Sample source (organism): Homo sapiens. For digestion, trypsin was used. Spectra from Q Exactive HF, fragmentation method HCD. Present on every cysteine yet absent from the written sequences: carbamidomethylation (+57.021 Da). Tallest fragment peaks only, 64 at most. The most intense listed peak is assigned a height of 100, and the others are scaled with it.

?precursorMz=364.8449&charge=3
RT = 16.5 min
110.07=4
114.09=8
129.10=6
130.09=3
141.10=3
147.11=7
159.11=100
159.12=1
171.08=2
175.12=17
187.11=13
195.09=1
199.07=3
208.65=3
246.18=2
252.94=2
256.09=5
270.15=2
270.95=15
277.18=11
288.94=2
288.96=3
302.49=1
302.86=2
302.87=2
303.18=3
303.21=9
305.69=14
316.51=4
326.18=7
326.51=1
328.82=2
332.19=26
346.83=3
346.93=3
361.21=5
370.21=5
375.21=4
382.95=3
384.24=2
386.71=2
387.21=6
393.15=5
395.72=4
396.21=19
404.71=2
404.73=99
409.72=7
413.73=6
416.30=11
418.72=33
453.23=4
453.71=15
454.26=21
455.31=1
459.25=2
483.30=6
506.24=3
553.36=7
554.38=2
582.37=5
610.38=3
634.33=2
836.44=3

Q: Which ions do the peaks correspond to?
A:
159.11  a2
404.73  y7-H3PO4++
332.19  p-H3PO4+++
454.26  y8-H3PO4++
175.12  y1
453.71  y7++
305.69  y5++
187.11  b2
416.30  y3
277.18  y4++
303.21  y2
553.36  y4
370.21  y6++
361.21  y6-H2O++
110.07  imm(H)
208.65  y3++
610.38  y5
195.09  int(GH)

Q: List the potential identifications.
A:
  SVS[Phospho]EGHLKR 0.99

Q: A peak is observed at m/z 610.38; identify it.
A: It is y5 at m/z 610.38: the last 5 residues (GHLKR), charge 1+.

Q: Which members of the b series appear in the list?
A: b2.

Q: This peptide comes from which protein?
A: Glial fibrillary acidic protein (GFAP, P14136), residues 398 to 406.

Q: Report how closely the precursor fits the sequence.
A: The error is +0.4 ppm, given a calculated m/z of 364.8448.